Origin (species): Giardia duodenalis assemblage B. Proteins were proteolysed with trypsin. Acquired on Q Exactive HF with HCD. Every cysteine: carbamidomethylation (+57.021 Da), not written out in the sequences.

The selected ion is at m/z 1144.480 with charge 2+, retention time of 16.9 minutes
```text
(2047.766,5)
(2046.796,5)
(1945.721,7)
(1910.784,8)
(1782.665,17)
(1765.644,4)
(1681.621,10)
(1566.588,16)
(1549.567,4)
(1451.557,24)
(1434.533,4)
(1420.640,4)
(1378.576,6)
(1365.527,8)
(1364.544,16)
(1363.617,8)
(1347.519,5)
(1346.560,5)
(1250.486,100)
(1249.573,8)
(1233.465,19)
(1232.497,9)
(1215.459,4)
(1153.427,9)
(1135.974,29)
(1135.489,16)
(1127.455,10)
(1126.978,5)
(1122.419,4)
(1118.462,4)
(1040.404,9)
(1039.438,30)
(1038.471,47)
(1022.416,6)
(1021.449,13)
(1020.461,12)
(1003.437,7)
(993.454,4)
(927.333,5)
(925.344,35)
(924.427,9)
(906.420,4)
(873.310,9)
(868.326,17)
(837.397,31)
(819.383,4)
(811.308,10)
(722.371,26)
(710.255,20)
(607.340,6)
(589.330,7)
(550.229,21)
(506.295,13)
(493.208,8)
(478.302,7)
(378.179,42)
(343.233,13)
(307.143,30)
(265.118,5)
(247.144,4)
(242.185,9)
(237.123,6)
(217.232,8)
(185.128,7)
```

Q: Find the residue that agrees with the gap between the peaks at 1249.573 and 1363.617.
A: With a residue mass of 114.043, asparagine (N) matches the gap of 114.044.

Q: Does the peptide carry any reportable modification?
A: Negative.

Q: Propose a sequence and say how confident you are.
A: KLTYTDDSNPNNGGTCGDACK (99%)

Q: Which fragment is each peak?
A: internal TY-CO (237.12), b2+ (242.19), internal TY (265.12), y2+ (307.14), b3+ (343.23), y3+ (378.18), a4+ (478.30), y4+ (493.21), b4+ (506.30), y5+ (550.23), b5-H2O+ (589.33), b5+ (607.34), y6+ (710.26), b6+ (722.37), y7+ (811.31), b7-H2O+ (819.38), b7+ (837.40), y8+ (868.33), b8-H2O+ (906.42), b8+ (924.43), y9+ (925.34), b9-H2O+ (1020.46), b9-NH3+ (1021.45), b9+ (1038.47), precursor-H2O++ (1135.49), precursor-NH3++ (1135.97), y11+ (1153.43), y12-NH3+ (1233.47), b11+ (1249.57), y12+ (1250.49), y13-NH3+ (1347.52), b12+ (1363.62), y13+ (1364.54), b13+ (1420.64), y14-NH3+ (1434.53), y14+ (1451.56), y15-NH3+ (1549.57), y15+ (1566.59), y16+ (1681.62), y17-NH3+ (1765.64), y17+ (1782.67), b18+ (1910.78), y18+ (1945.72), y19+ (2046.80)

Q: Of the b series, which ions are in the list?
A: b2, b3, b4, b5, b6, b7, b8, b9, b11, b12, b13 and b18.

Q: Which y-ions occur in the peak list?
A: y2, y3, y4, y5, y6, y7, y8, y9, y11, y12, y13, y14, y15, y16, y17, y18 and y19.

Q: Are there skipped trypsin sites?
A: 1: after K1.

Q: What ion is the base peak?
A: The ion y12+ accounts for m/z 1250.486: the last 12 residues (PNNGGTCGDACK), charge 1+.